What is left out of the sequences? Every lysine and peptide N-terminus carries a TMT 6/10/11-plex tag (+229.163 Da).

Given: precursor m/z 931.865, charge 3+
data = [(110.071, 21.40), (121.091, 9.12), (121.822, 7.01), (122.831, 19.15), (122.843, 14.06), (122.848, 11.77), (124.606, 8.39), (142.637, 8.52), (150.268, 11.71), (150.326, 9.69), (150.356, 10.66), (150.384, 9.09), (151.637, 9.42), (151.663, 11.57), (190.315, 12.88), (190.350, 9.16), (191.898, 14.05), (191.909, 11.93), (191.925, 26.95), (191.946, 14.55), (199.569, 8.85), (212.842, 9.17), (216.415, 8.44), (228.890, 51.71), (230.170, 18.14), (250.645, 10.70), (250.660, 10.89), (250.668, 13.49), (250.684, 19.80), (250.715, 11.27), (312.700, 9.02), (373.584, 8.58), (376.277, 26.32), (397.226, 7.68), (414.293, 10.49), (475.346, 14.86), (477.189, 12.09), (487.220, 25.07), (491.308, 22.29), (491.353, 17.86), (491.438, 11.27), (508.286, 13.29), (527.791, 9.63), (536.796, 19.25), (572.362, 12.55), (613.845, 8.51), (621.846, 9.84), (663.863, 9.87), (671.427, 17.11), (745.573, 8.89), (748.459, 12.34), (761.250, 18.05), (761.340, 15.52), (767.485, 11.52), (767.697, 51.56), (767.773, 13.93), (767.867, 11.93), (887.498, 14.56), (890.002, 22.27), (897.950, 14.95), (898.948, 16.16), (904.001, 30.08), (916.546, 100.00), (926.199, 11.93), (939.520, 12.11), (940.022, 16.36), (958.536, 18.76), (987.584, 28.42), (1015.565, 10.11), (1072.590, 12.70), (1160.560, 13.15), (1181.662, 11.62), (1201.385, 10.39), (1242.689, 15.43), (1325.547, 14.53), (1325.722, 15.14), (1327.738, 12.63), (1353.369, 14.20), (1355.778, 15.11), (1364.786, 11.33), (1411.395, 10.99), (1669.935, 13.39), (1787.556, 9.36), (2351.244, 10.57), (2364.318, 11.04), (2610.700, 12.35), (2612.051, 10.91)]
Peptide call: LAASVSEAGGLGIIGSGHAPASWVK (prob. 0.99)
Elemental formula: C120[13C]8H207N31[15N]2O36 | Calculated monoisotopic mass: 2792.5591 Da | Cleavages seen: 17 of 24 | Source protein: Probable nitronate monooxygenase (BWR10_10110, A0A171J788) | Protein positions: 27-51
Ion assignments:
* 916.546 = y(6)
* 904.001 = b(18)^2
* 987.584 = y(7)
* 376.277 = y(1)
* 890.002 = y(16)^2
* 110.071 = Imm-H
* 958.536 = b(8)
* 230.170 = cleaved tag
* 671.427 = b(5)
* 940.022 = b(19)^2 isotope
* 1242.689 = b(12)
* 1325.722 = y(11)
* 1355.778 = b(13)
* 475.346 = y(2)
* 887.498 = b(7)
* 1669.935 = b(17)
* 1072.590 = b(10)
* 572.362 = b(4)
* 748.459 = y(4)
* 939.520 = b(19)^2
* 1181.662 = y(9)
* 414.293 = b(2)
* 1015.565 = b(9)

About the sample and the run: This one is from Lacticaseibacillus rhamnosus. Sample details: strain: BS-Pro-8 (KCTC 15876BP); material: bacterial vesicles (extracellular vesicles and cell-derived vesicles, pooled); method: TMT 6-plex, nano-LC C18, Orbitrap Exploris 480; tmt channels: extracellular vesicles and cell-derived vesicles. The digesting enzyme was trypsin. Precursors were fragmented using HCD.